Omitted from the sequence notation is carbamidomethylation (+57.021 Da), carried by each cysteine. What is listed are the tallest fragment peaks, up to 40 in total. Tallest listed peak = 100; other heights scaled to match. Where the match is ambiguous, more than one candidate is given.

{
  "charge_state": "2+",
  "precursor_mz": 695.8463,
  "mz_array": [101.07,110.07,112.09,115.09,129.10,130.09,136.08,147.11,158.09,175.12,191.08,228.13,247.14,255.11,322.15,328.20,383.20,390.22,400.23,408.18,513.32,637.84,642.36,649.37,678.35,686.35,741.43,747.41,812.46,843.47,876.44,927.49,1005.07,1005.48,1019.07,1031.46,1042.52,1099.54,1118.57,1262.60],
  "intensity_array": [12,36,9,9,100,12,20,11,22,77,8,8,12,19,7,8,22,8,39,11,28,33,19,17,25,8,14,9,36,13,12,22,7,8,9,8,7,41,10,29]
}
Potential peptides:
* KYGDDAVEIPGAR (90%)
Modified residues: none; Formula: C60H95N17O21; Precursor error: -7.8 ppm; Share of listed intensity explained: 48%; Cleavages seen: 10 of 12; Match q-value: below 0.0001; From protein: Glycerol-3-phosphate phosphatase 1 (pdx-3, Q7SCS3); Residues: 94-106; Protein's organism: Neurospora crassa; Order not shown by the fragments: P10-A12
Peak identities: 175.12: y(1) | 400.23: y(4) | 513.32: y(5) | 642.36: y(6) | 741.43: y(7) | 812.46: y(8) | 927.49: y(9) | 1042.52: y(10) | 1099.54: y(11) | 1262.60: y(12) | 158.09: y(1)-NH3 | 383.20: y(4)-NH3 | 112.09: imm(R-NH3) | 136.08: imm(Y)

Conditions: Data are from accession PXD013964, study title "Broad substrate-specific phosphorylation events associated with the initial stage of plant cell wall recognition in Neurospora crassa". The sample originates from Neurospora crassa. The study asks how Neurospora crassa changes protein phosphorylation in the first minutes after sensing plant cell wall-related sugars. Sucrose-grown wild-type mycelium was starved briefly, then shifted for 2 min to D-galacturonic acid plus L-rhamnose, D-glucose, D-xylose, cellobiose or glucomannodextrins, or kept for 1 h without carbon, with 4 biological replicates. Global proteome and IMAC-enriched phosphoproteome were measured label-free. Recorded for this sample: strain: FGSC 2489; genotype: wild type; medium: Vogel's salts, pre-grown on 2% sucrose; treatment: cellobiose; dose: 0.5%; time: 2 minute. The peptides result from digestion with trypsin. Mass spectrometer: Q Exactive.